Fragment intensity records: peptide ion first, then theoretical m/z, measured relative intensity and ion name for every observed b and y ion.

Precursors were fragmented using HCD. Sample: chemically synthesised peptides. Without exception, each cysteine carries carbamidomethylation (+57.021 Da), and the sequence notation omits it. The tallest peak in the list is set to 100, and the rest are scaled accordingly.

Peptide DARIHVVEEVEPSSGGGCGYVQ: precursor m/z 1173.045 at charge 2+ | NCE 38
'147.076': 80 (y1)
'246.145': 25 (y2)
'343.172': 43 (b3)
'593.315': 40 (b5)
'692.384': 35 (b6)
'791.452': 36 (b7)
'920.495': 45 (b8)
'1049.537': 61 (b9)
'1148.606': 29 (b10)
'1277.648': 100 (b11)

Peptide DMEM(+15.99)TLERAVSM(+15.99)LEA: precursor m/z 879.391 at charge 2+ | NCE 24
'219.098': 9 (y2)
'332.182': 28 (y3)
'376.117': 4 (b3)
'479.217': 14 (y4)
'523.153': 8 (b4)
'547.236': 13 (b9 2+)
'566.249': 47 (y5)
'596.770': 34 (b10 2+)
'640.286': 15 (b11 2+)
'665.317': 6 (y6)
'713.804': 49 (b12 2+)
'737.284': 5 (b6)
'756.358': 21 (y13 2+)
'770.346': 31 (b13 2+)
'834.867': 59 (b14 2+)
'866.327': 8 (b7)
'892.456': 6 (y8)
'1021.498': 13 (y9)
'1022.428': 6 (b8)
'1093.465': 14 (b9)
'1192.534': 100 (b10)
'1279.566': 15 (b11)
'1426.601': 12 (b12)

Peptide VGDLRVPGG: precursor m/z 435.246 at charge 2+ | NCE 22
'133.061': 1 (y2)
'157.097': 24 (b2)
'230.114': 49 (y3)
'271.158': 1 (b5 2+)
'272.124': 14 (b3)
'299.687': 1 (y6 2+)
'320.692': 3 (b6 2+)
'329.182': 5 (y4)
'357.201': 7 (y7 2+)
'369.219': 9 (b7 2+)
'385.208': 2 (b4)
'385.711': 3 (y8 2+)
'397.730': 9 (b8 2+)
'485.283': 16 (y5)
'541.309': 9 (b5)
'598.367': 23 (y6)
'640.378': 51 (b6)
'713.394': 50 (y7)
'770.416': 100 (y8)
'794.452': 1 (b8)

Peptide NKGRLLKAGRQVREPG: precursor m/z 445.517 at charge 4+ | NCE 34
'173.092': 20 (y2)
'228.638': 1 (b4 2+)
'243.145': 1 (b2)
'366.544': 1 (y10 3+)
'405.769': 1 (b7 2+)
'421.236': 1 (y7 2+)
'449.746': 3 (y8 2+)
'458.236': 2 (y4)
'485.265': 25 (y9 2+)
'493.967': 4 (y13 3+)
'512.974': 100 (y14 3+)
'549.312': 25 (y10 2+)
'555.673': 63 (y15 3+)
'557.304': 3 (y5)
'605.854': 5 (y11 2+)
'662.396': 7 (y12 2+)
'682.436': 1 (b6)
'685.363': 4 (y6)

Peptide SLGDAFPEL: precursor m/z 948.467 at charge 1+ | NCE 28
'201.123': 2 (b2)
'258.145': 1 (b3)
'261.145': 3 (y2)
'358.197': 100 (y3)
'373.172': 8 (b4)
'444.209': 12 (b5)
'505.266': 22 (y4)
'576.303': 1 (y5)
'591.277': 20 (b6)
'688.330': 1 (b7)
'748.351': 1 (y7)
'817.373': 2 (b8)

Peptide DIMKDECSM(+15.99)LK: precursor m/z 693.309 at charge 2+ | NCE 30
'147.113': 34 (y1)
'229.118': 62 (b2)
'260.197': 17 (y2)
'360.159': 36 (b3)
'513.733': 78 (y8 2+)
'579.254': 82 (y9 2+)
'635.796': 20 (y10 2+)
'898.365': 100 (y7)
'1026.459': 59 (y8)

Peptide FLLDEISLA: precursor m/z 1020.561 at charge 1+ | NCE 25
'203.139': 3 (y2)
'261.160': 21 (b2)
'290.171': 3 (y3)
'374.244': 12 (b3)
'403.255': 5 (y4)
'489.271': 21 (b4)
'532.298': 3 (y5)
'618.313': 100 (b5)
'731.397': 60 (b6)
'818.429': 58 (b7)
'931.513': 24 (b8)

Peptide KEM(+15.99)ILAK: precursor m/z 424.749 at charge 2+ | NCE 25
'147.113': 100 (y1)
'218.150': 37 (y2)
'405.180': 15 (b3)
'444.318': 19 (y4)
'591.353': 15 (y5)
'631.348': 30 (b5)
'702.385': 49 (b6)
'720.396': 69 (y6)

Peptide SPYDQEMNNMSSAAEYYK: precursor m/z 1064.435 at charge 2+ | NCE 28
'147.113': 20 (y1)
'185.092': 26 (b2)
'310.176': 57 (y2)
'348.155': 19 (b3)
'463.182': 61 (b4)
'473.239': 83 (y3)
'591.241': 37 (b5)
'602.282': 37 (y4)
'673.319': 39 (y5)
'720.284': 100 (b6)
'744.356': 35 (y6)
'831.388': 30 (y7)
'851.324': 25 (b7)
'918.420': 81 (y8)
'1049.461': 34 (y9)
'1210.450': 23 (b10)
'1277.547': 59 (y11)
'1408.587': 72 (y12)

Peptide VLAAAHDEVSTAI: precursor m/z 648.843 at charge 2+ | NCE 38
'132.102': 69 (y1)
'203.139': 61 (y2)
'213.160': 68 (b2)
'284.197': 19 (b3)
'304.187': 3 (y3)
'355.234': 10 (b4)
'404.203': 14 (b8 2+)
'426.271': 8 (b5)
'453.738': 3 (b9 2+)
'563.330': 24 (b6)
'678.357': 36 (b7)
'807.400': 100 (b8)
'906.468': 48 (b9)
'993.500': 11 (b10)
'1084.527': 2 (y11)
'1094.548': 4 (b11)
'1165.585': 1 (b12)

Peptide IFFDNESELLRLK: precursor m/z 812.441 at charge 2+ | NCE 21
'147.113': 18 (y1)
'261.160': 44 (b2)
'416.298': 29 (y3)
'523.255': 28 (b4)
'551.317': 42 (y9 2+)
'608.830': 35 (y10 2+)
'642.466': 25 (y5)
'682.364': 100 (y11 2+)
'682.846': 90 (b11 2+)
'755.899': 29 (y12 2+)
'858.541': 39 (y7)
'1101.626': 30 (y9)
'1216.653': 20 (y10)
'1363.722': 40 (y11)
'1477.769': 23 (b12)

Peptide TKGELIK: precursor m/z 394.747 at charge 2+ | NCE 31
'147.113': 39 (y1)
'230.150': 12 (b2)
'260.197': 8 (y2)
'344.224': 10 (y6 2+)
'373.281': 5 (y3)
'416.214': 4 (b4)
'529.298': 9 (b5)
'559.345': 100 (y5)
'687.440': 10 (y6)